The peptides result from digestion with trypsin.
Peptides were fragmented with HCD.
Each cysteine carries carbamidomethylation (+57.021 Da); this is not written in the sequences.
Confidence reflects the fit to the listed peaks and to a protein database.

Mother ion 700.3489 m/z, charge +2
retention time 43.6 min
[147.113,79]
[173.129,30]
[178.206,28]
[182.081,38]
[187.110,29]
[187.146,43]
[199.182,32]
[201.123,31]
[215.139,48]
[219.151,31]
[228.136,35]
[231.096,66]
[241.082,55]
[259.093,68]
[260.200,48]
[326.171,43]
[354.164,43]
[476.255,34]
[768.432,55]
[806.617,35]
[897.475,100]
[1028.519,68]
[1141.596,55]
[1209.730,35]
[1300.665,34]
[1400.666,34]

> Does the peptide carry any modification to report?
No, nothing to report.

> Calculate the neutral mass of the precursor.
1398.683 Da = 2 × (m/z − 1.00728).

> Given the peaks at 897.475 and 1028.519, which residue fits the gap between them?
The distance between the peaks is 131.044, which fits the residue mass of methionine (M), 131.040.

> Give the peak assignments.
  147.113 y1 +K
  260.200 y2 +L
  768.432 y6
  897.475 y7 +E
  1028.519 y8 +M
  1141.596 y9 +I
  259.093 b2 +EE
  241.082 b2-H2O
  354.164 b3-H2O
  231.096 a2

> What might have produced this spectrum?
EEIMEFVDFLK
Match probability: 99%